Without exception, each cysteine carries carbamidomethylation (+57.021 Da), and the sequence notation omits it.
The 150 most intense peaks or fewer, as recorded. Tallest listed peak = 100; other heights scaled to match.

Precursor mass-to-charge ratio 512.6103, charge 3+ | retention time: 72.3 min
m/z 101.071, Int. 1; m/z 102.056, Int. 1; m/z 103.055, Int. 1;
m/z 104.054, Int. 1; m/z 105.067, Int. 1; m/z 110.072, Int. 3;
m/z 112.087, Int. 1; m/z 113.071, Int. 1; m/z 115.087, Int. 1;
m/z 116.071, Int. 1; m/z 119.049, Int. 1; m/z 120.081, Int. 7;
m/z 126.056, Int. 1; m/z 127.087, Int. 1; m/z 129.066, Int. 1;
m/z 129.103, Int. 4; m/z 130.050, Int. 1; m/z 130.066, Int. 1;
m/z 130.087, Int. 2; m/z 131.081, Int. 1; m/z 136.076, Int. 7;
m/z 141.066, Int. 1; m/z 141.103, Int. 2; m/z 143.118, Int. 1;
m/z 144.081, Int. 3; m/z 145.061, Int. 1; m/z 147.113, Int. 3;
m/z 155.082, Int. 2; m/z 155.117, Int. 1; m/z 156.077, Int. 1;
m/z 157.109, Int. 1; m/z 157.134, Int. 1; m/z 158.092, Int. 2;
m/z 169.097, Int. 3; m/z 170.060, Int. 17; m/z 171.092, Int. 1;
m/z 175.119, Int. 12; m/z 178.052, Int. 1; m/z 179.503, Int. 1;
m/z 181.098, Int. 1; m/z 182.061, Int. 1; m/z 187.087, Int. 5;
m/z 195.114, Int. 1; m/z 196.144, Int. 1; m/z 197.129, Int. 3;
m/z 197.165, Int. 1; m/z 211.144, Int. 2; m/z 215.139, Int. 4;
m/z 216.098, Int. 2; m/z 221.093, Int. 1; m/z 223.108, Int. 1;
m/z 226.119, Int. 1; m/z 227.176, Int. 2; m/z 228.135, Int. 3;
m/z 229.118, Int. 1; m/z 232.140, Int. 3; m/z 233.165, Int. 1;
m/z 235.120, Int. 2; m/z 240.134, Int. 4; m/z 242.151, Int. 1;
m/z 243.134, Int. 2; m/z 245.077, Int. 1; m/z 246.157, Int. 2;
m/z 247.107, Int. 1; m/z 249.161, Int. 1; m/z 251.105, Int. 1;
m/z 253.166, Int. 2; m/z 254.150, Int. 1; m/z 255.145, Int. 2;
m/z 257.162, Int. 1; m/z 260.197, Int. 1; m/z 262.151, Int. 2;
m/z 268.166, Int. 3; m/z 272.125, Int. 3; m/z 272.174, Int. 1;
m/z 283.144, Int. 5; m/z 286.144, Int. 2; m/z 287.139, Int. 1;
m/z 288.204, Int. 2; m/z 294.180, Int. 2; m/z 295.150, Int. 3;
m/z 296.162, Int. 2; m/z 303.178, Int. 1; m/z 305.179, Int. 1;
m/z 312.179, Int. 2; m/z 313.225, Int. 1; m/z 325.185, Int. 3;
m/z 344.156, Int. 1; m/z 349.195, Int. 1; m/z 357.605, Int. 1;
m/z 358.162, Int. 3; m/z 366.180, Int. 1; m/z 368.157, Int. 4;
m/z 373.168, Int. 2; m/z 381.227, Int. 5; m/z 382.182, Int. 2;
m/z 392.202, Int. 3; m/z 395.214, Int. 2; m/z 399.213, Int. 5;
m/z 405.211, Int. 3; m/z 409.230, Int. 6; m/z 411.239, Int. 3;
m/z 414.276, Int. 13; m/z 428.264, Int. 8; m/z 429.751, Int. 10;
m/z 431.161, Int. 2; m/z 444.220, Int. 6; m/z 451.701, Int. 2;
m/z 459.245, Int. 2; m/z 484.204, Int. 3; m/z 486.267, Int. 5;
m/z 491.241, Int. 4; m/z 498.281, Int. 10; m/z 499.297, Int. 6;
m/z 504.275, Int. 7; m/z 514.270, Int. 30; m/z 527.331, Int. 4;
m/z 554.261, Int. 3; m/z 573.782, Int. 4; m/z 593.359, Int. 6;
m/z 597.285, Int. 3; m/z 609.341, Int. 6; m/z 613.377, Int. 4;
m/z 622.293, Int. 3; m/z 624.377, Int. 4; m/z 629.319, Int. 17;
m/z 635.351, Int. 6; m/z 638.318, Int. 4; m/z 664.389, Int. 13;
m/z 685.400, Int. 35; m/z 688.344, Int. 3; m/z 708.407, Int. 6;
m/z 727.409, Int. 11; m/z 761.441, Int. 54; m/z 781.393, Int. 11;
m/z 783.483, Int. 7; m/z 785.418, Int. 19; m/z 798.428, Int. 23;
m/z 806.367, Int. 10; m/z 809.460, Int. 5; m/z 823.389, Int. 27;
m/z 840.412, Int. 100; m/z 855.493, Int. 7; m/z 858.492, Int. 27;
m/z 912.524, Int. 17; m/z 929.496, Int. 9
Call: FYGAPAAPPAALPHR
Posterior probability: 0.99
Modified residues: none; Molecular formula: C73H106N20O17; Mass error: +3.0 ppm; Intensity explained: 23%; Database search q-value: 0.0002; Measured neutral mass: 1534.809 Da; Order not shown by the fragments: F1-G3, A4-A7, A11-L12
Annotation:
110.072 → imm(H)
112.087 → imm(R-NH3)
120.081 → imm(F)
136.076 → imm(Y)
157.109 → y1-H2O
158.092 → y1-NH3
175.119 → y1
226.119 → GAP internal
240.134 → APA internal
283.144 → a2
295.150 → y2-NH3
312.179 → y2
368.157 → b3
381.227 → y7^2+
392.202 → y3-NH3
409.230 → y3
429.751 → y8^2+
593.359 → y5
664.389 → y6
761.441 → y7
858.492 → y8

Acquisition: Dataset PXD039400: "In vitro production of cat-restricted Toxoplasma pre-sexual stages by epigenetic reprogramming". Species listed for the study: Homo sapiens and Toxoplasma gondii RH. Conditions of this sample: strain: RH AP2XII-1 mAID / AP2XI-2 mAID; material: infected human foreskin fibroblast cells; genotype: AP2XII-1 and AP2XI-2 conditional double knockdown (auxin-inducible degron); treatment: indole-3-acetic acid (AP2 depletion); time: 48 h; medium: DMEM with 10% fetal bovine serum. The enzyme used for digestion was trypsin. Note that the instrument was Q Exactive HF.